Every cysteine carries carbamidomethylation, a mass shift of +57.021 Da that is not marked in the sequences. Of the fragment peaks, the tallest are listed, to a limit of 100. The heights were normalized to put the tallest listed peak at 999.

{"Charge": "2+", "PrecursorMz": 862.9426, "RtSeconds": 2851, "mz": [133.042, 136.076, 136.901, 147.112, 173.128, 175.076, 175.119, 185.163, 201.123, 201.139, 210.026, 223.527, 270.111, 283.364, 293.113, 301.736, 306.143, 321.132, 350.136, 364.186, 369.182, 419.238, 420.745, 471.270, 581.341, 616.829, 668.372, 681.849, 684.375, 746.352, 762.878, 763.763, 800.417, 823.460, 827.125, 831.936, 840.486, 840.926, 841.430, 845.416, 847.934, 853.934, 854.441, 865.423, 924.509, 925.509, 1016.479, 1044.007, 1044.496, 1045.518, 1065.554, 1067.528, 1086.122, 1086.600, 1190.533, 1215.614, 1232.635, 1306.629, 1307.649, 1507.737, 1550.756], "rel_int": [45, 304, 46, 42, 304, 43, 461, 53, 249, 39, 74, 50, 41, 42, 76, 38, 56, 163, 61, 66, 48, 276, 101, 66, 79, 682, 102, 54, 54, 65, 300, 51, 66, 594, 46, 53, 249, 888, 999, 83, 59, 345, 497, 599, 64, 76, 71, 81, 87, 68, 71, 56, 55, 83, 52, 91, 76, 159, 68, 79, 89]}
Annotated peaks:
* 616.829 = y_11(2+)
* 823.460 = y_7-NH3
* 854.441 = precursor-H2O(2+) isotope
* 175.119 = y_1
* 853.934 = precursor-H2O(2+)
* 173.128 = a_2
* 136.076 = Y immonium
* 762.878 = y_13(2+)
* 419.238 = y_3
* 201.123 = b_2
* 840.486 = y_7
* 1306.629 = b_12
* 420.745 = y_7(2+)
* 1215.614 = y_11-NH3
* 1550.756 = b_14
* 1507.737 = y_13-NH3
* 293.113 = int YE
* 1232.635 = y_11
* 471.270 = y_8(2+)
* 364.186 = b_3
* 924.509 = y_8-NH3
* 350.136 = int YEG
Sequences that fit:
#1 TVYEGSFTPPARPFR, probability 99%
PTMs: none
Mass error: +1.4 ppm
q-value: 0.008
Protein match: 6,7-dimethyl-8-ribityllumazine synthase (ribH, P73527)
Location: 2-16

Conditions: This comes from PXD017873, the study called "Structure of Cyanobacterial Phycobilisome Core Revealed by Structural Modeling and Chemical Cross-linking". Species: Synechocystis sp. PCC 6803 substr. GT-S. Sample details: treatment: BS3 chemical cross-linking. Digestion protease: trypsin. Analysis was carried out on Q Exactive HF.